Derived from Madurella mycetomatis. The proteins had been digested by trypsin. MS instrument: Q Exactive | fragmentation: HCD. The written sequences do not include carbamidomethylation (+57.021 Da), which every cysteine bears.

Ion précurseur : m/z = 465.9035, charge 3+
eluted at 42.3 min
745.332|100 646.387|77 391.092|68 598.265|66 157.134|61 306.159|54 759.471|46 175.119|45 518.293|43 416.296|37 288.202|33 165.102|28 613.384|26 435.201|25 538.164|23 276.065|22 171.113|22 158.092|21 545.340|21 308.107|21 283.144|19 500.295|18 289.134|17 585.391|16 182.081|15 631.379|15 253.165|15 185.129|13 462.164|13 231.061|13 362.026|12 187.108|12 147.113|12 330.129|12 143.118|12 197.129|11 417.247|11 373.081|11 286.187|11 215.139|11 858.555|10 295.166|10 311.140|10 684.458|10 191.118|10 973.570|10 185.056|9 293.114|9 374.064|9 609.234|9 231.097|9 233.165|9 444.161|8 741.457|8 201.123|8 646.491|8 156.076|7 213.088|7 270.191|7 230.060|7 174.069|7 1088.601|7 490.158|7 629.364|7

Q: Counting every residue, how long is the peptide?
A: 11 residues long.

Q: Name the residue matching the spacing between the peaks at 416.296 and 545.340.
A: Gap 129.044: glutamate (E), residue mass 129.043.

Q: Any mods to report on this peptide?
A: Modifications to report: none.

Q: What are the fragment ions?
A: {"y1": 147.113, "y3": 416.296, "y4": 545.340, "y5": 646.387, "y6": 759.471, "y7": 858.555, "y8": 973.570, "y9": 1088.601, "b2": 308.107, "b4": 538.164, "y2-17": 286.187, "y5-17": 629.364, "y6-18": 741.457, "int. DDV": 330.129, "int. CDD": 391.092, "int. CDDV": 490.158}

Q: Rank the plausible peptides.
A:
1. FCDDVLTELRK (confident, 99%)

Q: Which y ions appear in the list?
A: y1, y3, y4, y5, y6, y7, y8 and y9.

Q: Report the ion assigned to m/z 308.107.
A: m/z 308.107, ion b2, the first 2 residues (FC), charge 1+.

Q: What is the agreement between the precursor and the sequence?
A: Error +1.6 ppm vs. calculated m/z 465.9027.

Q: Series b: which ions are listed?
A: b2 and b4.